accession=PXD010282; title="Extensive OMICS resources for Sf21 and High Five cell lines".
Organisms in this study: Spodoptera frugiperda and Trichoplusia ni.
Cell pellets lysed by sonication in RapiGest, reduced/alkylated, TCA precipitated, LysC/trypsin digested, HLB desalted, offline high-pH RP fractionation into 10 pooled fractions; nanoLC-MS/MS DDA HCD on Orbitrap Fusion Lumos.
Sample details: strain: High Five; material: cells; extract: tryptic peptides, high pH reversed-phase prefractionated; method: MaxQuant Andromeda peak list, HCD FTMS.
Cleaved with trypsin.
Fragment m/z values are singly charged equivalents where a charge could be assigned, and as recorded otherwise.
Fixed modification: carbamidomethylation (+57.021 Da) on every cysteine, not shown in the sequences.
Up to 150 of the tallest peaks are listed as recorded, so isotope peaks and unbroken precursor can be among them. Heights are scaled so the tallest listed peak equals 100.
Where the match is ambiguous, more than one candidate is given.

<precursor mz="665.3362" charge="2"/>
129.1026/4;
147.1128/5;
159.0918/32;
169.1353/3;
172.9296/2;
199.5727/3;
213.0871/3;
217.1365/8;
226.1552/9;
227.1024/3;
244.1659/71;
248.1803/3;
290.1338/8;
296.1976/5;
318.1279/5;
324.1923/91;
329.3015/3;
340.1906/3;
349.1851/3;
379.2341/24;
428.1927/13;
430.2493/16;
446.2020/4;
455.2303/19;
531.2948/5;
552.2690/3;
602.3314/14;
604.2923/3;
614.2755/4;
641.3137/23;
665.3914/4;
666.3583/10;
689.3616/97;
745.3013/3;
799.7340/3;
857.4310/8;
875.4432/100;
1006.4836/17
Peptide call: (pyro)-QVLMWSATWPK, probability 99%
Modifications: cyclisation to pyroglutamate on the N-terminus; Elemental formula: C64H92N14O15S; Precursor mass error: -0.7 ppm; Bonds covered: 8 of 10; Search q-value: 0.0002; Observed mass: 1328.658 Da
Peak assignments:
- 875.4432: y7
- 689.3616: y6
- 324.1923: b3
- 244.1659: y2
- 159.0918: immonium W
- 641.3137: b5
- 455.2303: b4
- 1006.4836: y8
- 430.2493: y3
- 602.3314: y5
- 226.1552: y2-H2O
- 290.1338: internal MW-CO
- 857.4310: y7-H2O
- 318.1279: internal MW
- 296.1976: a3
- 531.2948: y4
- 147.1128: y1
- 129.1026: y1-H2O
- 446.2020: internal WSAT